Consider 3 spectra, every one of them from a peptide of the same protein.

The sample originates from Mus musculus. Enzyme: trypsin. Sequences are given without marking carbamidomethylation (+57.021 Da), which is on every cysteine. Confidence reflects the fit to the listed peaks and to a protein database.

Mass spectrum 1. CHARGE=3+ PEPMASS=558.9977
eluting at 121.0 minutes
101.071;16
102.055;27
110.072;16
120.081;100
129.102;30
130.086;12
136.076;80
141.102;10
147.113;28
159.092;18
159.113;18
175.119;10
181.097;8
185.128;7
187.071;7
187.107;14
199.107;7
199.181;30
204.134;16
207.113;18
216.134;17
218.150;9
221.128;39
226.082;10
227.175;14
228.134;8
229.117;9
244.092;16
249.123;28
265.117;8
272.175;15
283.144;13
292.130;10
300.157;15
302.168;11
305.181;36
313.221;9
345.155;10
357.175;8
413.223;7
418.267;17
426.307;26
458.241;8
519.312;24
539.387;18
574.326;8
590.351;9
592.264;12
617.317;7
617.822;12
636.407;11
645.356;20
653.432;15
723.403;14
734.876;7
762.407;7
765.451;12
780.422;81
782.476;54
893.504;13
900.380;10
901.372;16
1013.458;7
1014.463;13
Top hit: KALLLNELGGFTLTGK
Chance of being right: 99%
Matched peaks: 102.055 -> imm. E; 120.081 -> imm. F; 129.102 -> y1-H2O; 130.086 -> y1-NH3; 147.113 -> y1; 185.128 -> internal AL; 187.107 -> y2-NH3; 199.181 -> internal LL-CO; 204.134 -> y2; 221.128 -> internal FT-CO; 226.082 -> internal NE-H2O; 227.175 -> internal LL; 228.134 -> internal LN; 244.092 -> internal NE; 249.123 -> internal FT; 305.181 -> y3; 313.221 -> b3; 357.175 -> internal LNE; 418.267 -> y4; 426.307 -> b4; 519.312 -> y5; 539.387 -> b5; 636.407 -> b6-NH3; 653.432 -> b6; 723.403 -> y7; 762.407 -> y8-H2O; 765.451 -> b7-NH3; 780.422 -> y8; 782.476 -> b7; 893.504 -> y9

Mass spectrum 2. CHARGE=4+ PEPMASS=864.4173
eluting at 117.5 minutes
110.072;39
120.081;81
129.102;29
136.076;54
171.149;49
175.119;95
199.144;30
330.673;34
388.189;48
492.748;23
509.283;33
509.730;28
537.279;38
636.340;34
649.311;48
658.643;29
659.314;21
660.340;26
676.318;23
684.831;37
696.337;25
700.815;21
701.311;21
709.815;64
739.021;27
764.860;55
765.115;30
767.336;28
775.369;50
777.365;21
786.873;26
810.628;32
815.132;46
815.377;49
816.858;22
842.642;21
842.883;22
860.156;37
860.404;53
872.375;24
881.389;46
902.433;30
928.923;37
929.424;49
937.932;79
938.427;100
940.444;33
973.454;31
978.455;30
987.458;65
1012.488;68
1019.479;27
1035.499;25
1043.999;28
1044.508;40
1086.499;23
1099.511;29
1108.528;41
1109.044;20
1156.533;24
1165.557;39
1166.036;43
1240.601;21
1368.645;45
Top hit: VVNSHVDNFLDGALVLEVDERDQDDEEARR
Chance of being right: 99%
Matched peaks: 110.072 -> imm. H; 120.081 -> imm. F; 171.149 -> a2; 175.119 -> y1; 199.144 -> b2; 330.673 -> y5^2; 388.189 -> y6^2; 509.283 -> a5; 509.730 -> y8^2; 537.279 -> b5; 636.340 -> b6; 649.311 -> b12^2; 658.643 -> y16^3; 660.340 -> y5; 676.318 -> b13-NH3^2; 684.831 -> b13^2; 696.337 -> y17^3; 700.815 -> y11-H2O^2; 701.311 -> y11-NH3^2; 709.815 -> y11^2; 739.021 -> y19^3; 767.336 -> y12^2; 775.369 -> y6; 777.365 -> y20^3; 816.858 -> y13^2; 860.156 -> precursor-NH3^4; 860.404 -> precursor-NH3^4 iso1; 872.375 -> y7-H2O; 881.389 -> y14^2; 928.923 -> y15-H2O^2; 929.424 -> y15-NH3^2; 937.932 -> y15^2; 938.427 -> y15^2 iso1; 940.444 -> y24^3; 973.454 -> y25^3; 978.455 -> y16-H2O^2; 987.458 -> y16^2; 1012.488 -> b9; 1035.499 -> y17-NH3^2; 1043.999 -> y17^2; 1044.508 -> y17^2 iso1; 1099.511 -> y19-NH3^2; 1108.528 -> b10-NH3; 1156.533 -> y20-H2O^2; 1165.557 -> y20^2; 1240.601 -> b11; 1368.645 -> b13

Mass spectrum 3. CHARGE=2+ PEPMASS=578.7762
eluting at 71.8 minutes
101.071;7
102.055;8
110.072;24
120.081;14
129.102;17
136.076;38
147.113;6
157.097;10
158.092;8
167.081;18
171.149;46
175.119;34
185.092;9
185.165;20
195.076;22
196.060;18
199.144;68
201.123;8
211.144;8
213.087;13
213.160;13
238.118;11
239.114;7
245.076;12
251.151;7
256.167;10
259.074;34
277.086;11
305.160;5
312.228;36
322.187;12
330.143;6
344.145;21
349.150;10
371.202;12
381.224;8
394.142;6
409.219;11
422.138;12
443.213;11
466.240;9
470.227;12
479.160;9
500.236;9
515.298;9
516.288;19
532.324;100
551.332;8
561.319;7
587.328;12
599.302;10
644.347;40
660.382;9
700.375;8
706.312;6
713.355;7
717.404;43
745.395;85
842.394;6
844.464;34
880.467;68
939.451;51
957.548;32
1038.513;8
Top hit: EM[+15.9949]YGQPIFR
Chance of being right: 99%
Matched peaks: 101.071 -> imm. Q; 102.055 -> a1; 120.081 -> imm. F; 136.076 -> imm. Y; 158.092 -> y1-NH3; 175.119 -> y1; 213.087 -> b2-CH4SO; 259.074 -> b2-H2O; 277.086 -> b2; 305.160 -> y2-NH3; 322.187 -> y2; 349.150 -> internal YGQ; 422.138 -> b3-H2O; 479.160 -> b4-H2O; 515.298 -> y4-NH3; 532.324 -> y4; 660.382 -> y5; 700.375 -> y6-NH3; 717.404 -> y6; 880.467 -> y7
Another precursor seems to contribute: VVLVTGAGGGLGR [z=2] - 199.144 -> b2; 312.228 -> b3; 516.288 -> y6; 587.328 -> y7; 644.347 -> y8; 745.395 -> y9; 844.464 -> y10; 957.548 -> y11

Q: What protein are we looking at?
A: Sodium/calcium exchanger 1 (Slc8a1, P70414).

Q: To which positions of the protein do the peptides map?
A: VVNSHVDNFLDGALVLEVDERDQDDEEARR (292-321), KALLLNELGGFTLTGK (635-650), EMYGQPIFR (651-659).

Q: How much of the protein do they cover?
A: Residues covered: 55; residues in the protein: 970; coverage: 6%.